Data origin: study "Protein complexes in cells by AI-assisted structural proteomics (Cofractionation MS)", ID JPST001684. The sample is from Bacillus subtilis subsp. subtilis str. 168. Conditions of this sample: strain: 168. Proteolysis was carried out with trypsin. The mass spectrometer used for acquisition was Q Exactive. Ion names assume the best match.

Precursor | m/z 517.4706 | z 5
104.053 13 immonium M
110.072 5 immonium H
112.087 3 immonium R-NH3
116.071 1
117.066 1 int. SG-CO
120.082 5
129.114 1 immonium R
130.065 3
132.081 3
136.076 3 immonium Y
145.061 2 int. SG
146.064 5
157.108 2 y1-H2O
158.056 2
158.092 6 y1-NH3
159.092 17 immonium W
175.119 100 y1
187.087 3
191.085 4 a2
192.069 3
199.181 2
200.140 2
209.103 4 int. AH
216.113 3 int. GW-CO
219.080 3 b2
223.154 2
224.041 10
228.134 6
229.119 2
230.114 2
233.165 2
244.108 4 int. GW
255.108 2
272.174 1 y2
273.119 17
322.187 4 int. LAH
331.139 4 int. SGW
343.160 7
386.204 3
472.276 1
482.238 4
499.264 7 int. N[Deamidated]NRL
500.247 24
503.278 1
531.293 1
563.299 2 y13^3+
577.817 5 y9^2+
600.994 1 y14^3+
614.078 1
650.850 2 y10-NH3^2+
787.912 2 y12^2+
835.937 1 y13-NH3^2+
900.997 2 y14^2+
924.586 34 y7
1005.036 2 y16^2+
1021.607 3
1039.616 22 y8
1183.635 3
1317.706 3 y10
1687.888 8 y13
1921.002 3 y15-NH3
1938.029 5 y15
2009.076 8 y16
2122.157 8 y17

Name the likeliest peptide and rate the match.
MSGWLAHILEQYDN[Deamidated]NRLIRPR
Probability: 0.85
Not ruled out: MSGWLAHILEQYDNN[Deamidated]RLIRPR - 0.10
The peaks do not settle the modification site.

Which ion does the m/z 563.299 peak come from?
m/z 563.299, ion y13^3+, the last 13 residues (LEQYDNNRLIRPR), charge 3+.